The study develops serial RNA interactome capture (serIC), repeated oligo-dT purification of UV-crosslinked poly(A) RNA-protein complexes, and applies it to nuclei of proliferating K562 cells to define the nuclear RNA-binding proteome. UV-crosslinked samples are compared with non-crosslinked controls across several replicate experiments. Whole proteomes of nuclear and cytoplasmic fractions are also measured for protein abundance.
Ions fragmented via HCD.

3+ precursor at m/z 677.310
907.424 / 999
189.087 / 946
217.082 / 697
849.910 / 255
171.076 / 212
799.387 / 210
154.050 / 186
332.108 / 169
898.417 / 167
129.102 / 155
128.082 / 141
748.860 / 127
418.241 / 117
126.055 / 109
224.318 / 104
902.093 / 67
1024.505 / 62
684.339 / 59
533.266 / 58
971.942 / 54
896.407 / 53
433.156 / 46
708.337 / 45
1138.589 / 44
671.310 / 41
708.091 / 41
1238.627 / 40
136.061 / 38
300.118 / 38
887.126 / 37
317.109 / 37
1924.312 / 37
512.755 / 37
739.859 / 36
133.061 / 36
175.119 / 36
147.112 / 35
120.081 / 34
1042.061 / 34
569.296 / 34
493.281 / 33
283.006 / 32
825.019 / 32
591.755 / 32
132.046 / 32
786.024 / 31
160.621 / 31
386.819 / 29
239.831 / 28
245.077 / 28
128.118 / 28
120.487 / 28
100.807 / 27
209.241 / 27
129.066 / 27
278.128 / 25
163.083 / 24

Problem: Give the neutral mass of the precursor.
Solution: 2028.908 Da, the result of (m/z minus 1.00728) times 3.

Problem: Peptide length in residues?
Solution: Length: 18 residues.

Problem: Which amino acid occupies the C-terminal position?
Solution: R, that is, arginine.

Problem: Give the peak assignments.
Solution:
175.119 y(1) +R
418.241 y(4) +GSV
533.266 y(5) +D
896.407 y(8) +ESF
1024.505 y(9) +K
512.755 y(9)(2+)
569.296 y(10)(2+) +L
1238.627 y(11) +T
684.339 y(12)(2+) +E
748.860 y(13)(2+) +E
799.387 y(14)(2+) +T
849.910 y(15)(2+) +T
907.424 y(16)(2+) +D
971.942 y(17)(2+) +E
217.082 b(2) +SE
332.108 b(3) +D
433.156 b(4) +T
739.859 y(13)-H2O(2+)
898.417 y(16)-H2O(2+)
189.087 a(2)
671.310 p-H2O(3+)
245.077 internal-ED
120.081 immonium F

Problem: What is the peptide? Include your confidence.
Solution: SEDTTEETLKESFDGSVR, probability 0.99

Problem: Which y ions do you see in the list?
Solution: y1, y4, y5, y8, y9, y10, y11, y12, y13, y14, y15, y16 and y17.

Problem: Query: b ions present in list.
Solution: b2, b3 and b4.

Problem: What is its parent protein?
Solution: Nucleolin (NCL, P19338), residues 580 to 597.